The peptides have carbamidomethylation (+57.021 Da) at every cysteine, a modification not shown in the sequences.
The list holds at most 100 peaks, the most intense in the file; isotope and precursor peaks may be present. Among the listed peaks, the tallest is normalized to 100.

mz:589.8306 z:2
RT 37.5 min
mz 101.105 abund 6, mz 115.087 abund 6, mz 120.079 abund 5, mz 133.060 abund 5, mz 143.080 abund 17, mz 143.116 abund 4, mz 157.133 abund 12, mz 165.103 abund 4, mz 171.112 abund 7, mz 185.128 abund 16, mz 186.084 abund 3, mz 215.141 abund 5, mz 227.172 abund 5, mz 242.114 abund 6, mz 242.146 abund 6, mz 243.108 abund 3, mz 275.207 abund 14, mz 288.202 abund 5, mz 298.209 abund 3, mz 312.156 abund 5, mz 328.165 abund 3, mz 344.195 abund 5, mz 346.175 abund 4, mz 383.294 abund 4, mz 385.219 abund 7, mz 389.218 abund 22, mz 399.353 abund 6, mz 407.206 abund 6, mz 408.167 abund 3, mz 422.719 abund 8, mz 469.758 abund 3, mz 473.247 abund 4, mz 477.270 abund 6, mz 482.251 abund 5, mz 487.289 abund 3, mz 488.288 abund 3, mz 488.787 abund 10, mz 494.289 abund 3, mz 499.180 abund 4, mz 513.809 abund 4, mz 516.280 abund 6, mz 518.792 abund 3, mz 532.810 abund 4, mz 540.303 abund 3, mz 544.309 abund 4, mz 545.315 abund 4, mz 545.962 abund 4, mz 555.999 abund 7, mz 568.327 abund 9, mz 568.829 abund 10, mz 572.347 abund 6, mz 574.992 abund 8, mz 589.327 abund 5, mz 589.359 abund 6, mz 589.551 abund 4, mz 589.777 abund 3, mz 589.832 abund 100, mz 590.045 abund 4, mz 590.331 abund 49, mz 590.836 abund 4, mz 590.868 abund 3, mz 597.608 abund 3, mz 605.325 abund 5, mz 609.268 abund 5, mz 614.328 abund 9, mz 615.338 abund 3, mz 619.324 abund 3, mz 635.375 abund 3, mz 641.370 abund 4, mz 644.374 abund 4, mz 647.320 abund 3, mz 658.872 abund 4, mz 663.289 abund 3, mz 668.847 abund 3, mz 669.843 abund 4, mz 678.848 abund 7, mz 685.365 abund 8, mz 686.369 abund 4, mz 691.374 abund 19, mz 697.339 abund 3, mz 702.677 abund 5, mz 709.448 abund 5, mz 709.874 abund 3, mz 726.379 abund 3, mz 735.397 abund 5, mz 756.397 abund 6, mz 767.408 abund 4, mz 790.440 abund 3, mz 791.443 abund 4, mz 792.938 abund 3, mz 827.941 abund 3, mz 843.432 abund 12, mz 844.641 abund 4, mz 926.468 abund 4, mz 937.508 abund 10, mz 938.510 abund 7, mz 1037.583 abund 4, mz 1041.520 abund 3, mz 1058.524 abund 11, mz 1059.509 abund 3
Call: AIGFVMVDAKK (98%)
Calculated mass: 1177.6529 Da | Error: -5.3 ppm | Matched intensity: 39% | Backbone bonds with an ion: 6 of 10 | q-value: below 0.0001 | From protein: Calsequestrin-2 (CASQ2, O14958) | Neutral mass: 1177.647 Da
Peak identities:
* 120.079 = immonium F
* 157.133 = a2+
* 185.128 = b2+
* 242.146 = b3+
* 275.207 = y2+
* 389.218 = b4+
* 488.288 = b5+
* 589.832 = parent++
* 590.331 = parent++ M+1
* 590.836 = parent++ M+2
* 619.324 = b6+
* 691.374 = y6+
* 790.440 = y7+
* 937.508 = y8+
* 938.510 = y8+ M+1

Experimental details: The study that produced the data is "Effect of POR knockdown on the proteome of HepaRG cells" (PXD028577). This sample is of Homo sapiens origin. Sample details: strain: HepaRG; material: differentiated HepaRG cells; genotype: vector control. The enzyme used for digestion was trypsin. Instrument used: 6550 iFunnel Q-TOF LC/MS.